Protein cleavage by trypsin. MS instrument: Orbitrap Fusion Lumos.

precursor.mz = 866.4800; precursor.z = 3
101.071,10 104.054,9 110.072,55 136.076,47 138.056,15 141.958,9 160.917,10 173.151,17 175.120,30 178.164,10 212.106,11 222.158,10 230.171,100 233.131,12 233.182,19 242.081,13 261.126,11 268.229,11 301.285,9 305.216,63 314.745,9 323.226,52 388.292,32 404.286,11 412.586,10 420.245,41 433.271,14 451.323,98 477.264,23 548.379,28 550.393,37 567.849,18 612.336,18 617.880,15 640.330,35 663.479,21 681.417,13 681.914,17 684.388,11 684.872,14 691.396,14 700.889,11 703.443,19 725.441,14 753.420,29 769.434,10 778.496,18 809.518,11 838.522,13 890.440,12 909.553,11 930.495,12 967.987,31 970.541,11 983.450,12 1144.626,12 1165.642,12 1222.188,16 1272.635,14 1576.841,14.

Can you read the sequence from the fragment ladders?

For precursor m/z 866.4800 and charge 3+: neutral mass 2596.418 Da.

The y ladder begins at 19.018 (water plus a proton) and is read from the C-terminus:
y1 451.323: +432.305 = K(+304.21)
y2 550.393: +99.070 = V
y3 663.479: +113.086 = L/I
y4 778.496: +115.017 = D
y5 909.553: +131.057 = M
Step from the last y ion to MH+: 1687.87 = residues not identified by this step

b series from the N-terminal end, starting value H+ (1.007):
b1 420.245: +419.238 = D with the terminal +304.21
b2 477.264: +57.019 = G
b3 640.330: +163.066 = Y
b4 753.420: +113.090 = L/I

From b 753.420, y 909.553 and the neutral mass: 935.46 = residues not identified by this step

These singly charged ions give only part of the sequence: [TMTpro]-DGYL<gap 935.46>MDLVK[TMTpro]. L = Leu or Ile.

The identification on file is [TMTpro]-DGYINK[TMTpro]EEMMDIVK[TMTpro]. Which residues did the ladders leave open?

935.46: NK[TMTpro]EEM, 935.471 by calculation
Total: 2596.406 Da calculated, 2596.418 Da from the precursor.

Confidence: almost certain, 99%
Fragment matches: 451.323 [y1], 550.393 [y2], 663.479 [y3], 778.496 [y4], 909.553 [y5], 420.245 [b1], 477.264 [b2], 640.330 [b3], 753.420 [b4], 967.987 [b11++], 970.541 [y11-H2O++], 612.336 [a3], 104.054 [imm. M], 136.076 [imm. Y], 305.216 [intact tag]